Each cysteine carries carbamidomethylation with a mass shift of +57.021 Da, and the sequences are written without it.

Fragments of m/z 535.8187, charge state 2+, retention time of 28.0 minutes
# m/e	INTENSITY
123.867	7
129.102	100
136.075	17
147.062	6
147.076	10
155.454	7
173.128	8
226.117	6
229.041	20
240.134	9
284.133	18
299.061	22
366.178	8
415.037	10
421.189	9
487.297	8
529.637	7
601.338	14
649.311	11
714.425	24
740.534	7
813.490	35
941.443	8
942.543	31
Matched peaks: 147.076 is y1 +Q | 487.297 is y4 +ARI | 601.338 is y5 +N | 714.425 is y6 +L | 813.490 is y7 +V | 942.543 is y8 +E | 240.134 is b2-H2O
Shortlist:
- KEVLNARIQ (secure)
Mass error: -1.4 ppm; Matched intensity: 33%; Bonds covered: 6 of 8; From protein: Mitofusin-2 (MFN2, O95140); Protein positions: 307-315; Organism: Homo sapiens; Neutral mass: 1069.623 Da

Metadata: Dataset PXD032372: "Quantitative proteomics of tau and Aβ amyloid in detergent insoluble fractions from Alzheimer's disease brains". The sample was taken from Homo sapiens. Protein digestion was performed with Lys-N. Fragmentation by HCD; spectra measured on Orbitrap Eclipse.